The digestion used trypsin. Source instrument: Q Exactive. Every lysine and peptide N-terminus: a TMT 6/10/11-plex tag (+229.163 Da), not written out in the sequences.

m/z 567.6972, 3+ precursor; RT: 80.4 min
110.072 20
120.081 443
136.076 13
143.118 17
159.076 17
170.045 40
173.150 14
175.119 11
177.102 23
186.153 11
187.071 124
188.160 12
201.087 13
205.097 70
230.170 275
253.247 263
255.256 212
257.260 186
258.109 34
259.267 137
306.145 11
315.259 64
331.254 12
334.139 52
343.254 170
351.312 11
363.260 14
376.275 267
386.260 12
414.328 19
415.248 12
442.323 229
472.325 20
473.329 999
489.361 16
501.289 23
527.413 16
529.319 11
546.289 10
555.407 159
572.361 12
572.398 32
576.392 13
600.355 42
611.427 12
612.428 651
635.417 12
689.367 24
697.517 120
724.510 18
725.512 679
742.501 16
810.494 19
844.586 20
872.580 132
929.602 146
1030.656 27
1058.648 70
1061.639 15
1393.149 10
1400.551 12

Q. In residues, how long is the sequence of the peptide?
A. Number of residues: 12.

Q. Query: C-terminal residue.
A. K = lysine.

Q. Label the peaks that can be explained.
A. 376.275 is y1 +K; 473.329 is y2 +P; 572.398 is y3 +V; 415.248 is y6 2+ +GEA; 343.254 is b1 +I; 442.323 is b2 +V; 555.407 is b3 +I; 612.428 is b4 +G; 725.512 is b5 +L; 872.580 is b6 +F; 929.602 is b7 +G; 1058.648 is b8 +E; 315.259 is a1; 414.328 is a2; 527.413 is a3; 697.517 is a5; 844.586 is a6; 1030.656 is a8; 159.076 is internal-GE-CO; 177.102 is internal-FG-CO; 187.071 is internal-GE; 201.087 is internal-EA; 205.097 is internal-FG; 258.109 is internal-GEA; 334.139 is internal-FGE; 120.081 is imm(F); 230.170 is cleaved tag

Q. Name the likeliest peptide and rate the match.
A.
  IVIGLFGEAVPK | 0.99

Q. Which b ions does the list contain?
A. b1, b2, b3, b4, b5, b6, b7 and b8.